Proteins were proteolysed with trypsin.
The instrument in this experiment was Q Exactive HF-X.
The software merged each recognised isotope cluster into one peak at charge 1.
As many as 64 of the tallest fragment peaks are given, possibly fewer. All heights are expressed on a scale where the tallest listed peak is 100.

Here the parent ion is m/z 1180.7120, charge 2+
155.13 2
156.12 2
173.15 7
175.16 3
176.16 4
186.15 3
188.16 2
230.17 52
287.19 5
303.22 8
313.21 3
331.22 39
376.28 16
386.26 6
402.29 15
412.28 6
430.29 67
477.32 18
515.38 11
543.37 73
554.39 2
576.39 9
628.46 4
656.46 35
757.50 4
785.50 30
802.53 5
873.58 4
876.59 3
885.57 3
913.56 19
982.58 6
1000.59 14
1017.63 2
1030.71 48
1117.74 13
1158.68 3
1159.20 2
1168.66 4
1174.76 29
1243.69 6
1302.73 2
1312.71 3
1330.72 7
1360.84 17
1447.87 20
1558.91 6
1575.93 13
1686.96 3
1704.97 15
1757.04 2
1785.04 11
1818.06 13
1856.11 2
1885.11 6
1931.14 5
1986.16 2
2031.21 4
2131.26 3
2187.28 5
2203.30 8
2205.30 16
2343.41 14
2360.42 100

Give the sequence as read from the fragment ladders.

The precursor's neutral mass is 2359.409 Da, given m/z 1180.7120 and charge 2+.

y ladder, read from the C-terminal end, beginning with water plus a proton (19.018):
y1 376.28: +357.26 = K(+229.16)
y2 477.32: +101.04 = T
y3 576.39: +99.07 = V
y5 1030.71: +454.32 = a gap that fits K(+229.16) + P (order open)
y6 1117.74: +87.03 = S
y7 1174.76: +57.02 = G
y8 1360.84: +186.08 = W
y9 1447.87: +87.03 = S
y10 1575.93: +128.06 = Q
y11 1704.97: +129.04 = E
y12 1818.06: +113.09 = L/I
y13 1931.14: +113.08 = L/I
Last y -> MH+ (whole peptide): 429.28 = a gap that fits L/I + S, or T + V, after taking off the terminal +229.16 (order open)

b ladder as read from the N-terminus, with a proton (1.007) as the base:
b1 331.22: +330.21 = T with the terminal +229.16
b2 430.29: +99.07 = V
b3 543.37: +113.08 = L/I
b4 656.46: +113.09 = L/I
b5 785.50: +129.04 = E
b6 913.56: +128.06 = Q
b7 1000.59: +87.03 = S
b9 1243.69: +243.10 = a gap that fits D + Q, or E + N, or G + W (order open)
b10 1330.72: +87.03 = S
b12 1785.04: +454.32 = a gap that fits K(+229.16) + P (order open)
End of the b ladder to MH+ - H2O: 557.37 = an unread stretch

Together the steps give (+229.16)-TVLLEQSWGS{454.32}VTK(+229.16), with each open stretch written as its mass. Mass does not tell L from I, so L stands for either.

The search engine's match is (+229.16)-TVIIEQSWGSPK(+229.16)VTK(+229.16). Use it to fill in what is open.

Gap 454.32 -> PK(+229.16) (454.311)
Total: 2359.408 Da calculated, 2359.409 Da from the precursor.

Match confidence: confident
Identified fragments:
tag ion: 230.17
a1: 303.22
b1: 331.22
y1: 376.28
a2: 402.29
b2-18: 412.28
b2: 430.29
y2: 477.32
a3: 515.38
b3: 543.37
int PK(+229.16)V: 554.39
y3: 576.39
a4: 628.46
b4: 656.46
a5: 757.50
b5: 785.50
a6: 885.57
b6: 913.56
b7-18: 982.58
b7: 1000.59
y5: 1030.71
y6: 1117.74
b8-18: 1168.66
y7: 1174.76
b9: 1243.69
a10: 1302.73
b10-18: 1312.71
b10: 1330.72
y8: 1360.84
y9: 1447.87
y10-17: 1558.91
y10: 1575.93
y11-18: 1686.96
y11: 1704.97
a12: 1757.04
b12: 1785.04
y12: 1818.06
y13: 1931.14
prec: 2360.42